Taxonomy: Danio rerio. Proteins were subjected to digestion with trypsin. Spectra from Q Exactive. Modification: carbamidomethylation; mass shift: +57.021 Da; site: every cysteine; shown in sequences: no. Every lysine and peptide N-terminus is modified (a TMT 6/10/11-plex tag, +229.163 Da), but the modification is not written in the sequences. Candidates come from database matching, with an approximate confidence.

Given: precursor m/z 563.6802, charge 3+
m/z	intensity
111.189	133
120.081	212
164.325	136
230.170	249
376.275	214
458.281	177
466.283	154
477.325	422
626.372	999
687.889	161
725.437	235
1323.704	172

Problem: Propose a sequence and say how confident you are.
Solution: DLPAVINFITK, very high

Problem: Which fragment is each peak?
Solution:
  376.275 y1
  477.325 y2
  458.281 b2
  626.372 b4
  725.437 b5
  120.081 imm F
  230.170 cleaved tag

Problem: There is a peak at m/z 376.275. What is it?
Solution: Identity of m/z 376.275: y1 - the last residue (K), charge 1+.

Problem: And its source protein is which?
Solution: Lipase (lipf, Q7ZTR9), residues 149 to 159.

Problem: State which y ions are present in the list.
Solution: y1 and y2.